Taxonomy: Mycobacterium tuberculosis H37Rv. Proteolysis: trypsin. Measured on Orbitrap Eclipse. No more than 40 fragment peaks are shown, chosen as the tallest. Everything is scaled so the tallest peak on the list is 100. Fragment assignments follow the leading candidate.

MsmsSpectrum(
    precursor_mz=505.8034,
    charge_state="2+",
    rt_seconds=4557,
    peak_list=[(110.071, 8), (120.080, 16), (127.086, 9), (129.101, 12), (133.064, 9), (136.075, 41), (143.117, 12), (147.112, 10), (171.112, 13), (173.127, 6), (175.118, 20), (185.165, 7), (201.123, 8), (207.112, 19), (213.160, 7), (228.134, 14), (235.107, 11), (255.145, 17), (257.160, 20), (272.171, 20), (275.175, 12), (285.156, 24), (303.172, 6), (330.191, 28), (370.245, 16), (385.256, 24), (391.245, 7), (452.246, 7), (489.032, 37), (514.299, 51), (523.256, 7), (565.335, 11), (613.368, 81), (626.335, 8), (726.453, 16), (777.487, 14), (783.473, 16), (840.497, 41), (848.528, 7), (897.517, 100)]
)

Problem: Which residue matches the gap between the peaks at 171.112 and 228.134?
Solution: The residue mass of glycine (G) is 57.021, which matches the gap of 57.022.

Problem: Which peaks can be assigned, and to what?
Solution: y1 at 175.118, y2 at 272.171, y3 at 385.256, y4 at 514.299, y5 at 613.368, y6 at 726.453, y7 at 783.473, y8 at 840.497, y9 at 897.517, b2 at 171.112, b3 at 228.134, b4 at 285.156, y2-NH3 at 255.145, a2 at 143.117, a4 at 257.160, LV-CO internal at 185.165, LV internal at 213.160

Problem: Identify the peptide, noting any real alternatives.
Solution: LGGGLVEIPR (0.99)

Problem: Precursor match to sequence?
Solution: theoretical_mz=505.8033; error=+0.2 ppm.

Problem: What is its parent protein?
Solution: Serine/threonine-protein kinase PknG (pknG, P9WI73), residues 74 to 83.